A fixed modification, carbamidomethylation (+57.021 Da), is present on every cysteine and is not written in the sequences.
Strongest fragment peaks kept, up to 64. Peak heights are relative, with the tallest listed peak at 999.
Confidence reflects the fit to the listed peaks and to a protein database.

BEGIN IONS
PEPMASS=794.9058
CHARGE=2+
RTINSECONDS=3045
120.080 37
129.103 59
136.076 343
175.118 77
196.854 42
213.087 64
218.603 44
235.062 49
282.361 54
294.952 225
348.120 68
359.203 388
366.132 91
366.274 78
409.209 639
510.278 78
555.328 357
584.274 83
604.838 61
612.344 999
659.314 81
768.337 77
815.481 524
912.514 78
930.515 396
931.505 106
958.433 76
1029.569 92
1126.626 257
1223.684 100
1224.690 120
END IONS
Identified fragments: 175.118 (y1 +R); 359.203 (y3 +PS); 555.328 (y5 +PV); 815.481 (y7 +FL); 930.515 (y8 +N(+0.98)); 1029.569 (y9 +V); 1126.626 (y10 +P); 1223.684 (y11 +P); 612.344 (y11++); 366.132 (b3 +YSD); 659.314 (b6 +PPV); 348.120 (b3-H2O); 213.087 (int. DP); 409.209 (int. DPPV); 120.080 (Imm-F); 136.076 (Imm-Y); 1224.690 (y11 13C)
Best candidate: YSDPPVN(+0.98)FLPVPSR
Estimated probability: 0.99
Modified residues: deamidation on N7
Mass error: +2.4 ppm
From protein: Putative ATP-dependent RNA helicase DHX57 (DHX57, Q6P158)
Location: 432-445

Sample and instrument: The analysed material came from Homo sapiens. The digesting enzyme was trypsin. The peptide ions were fragmented by HCD.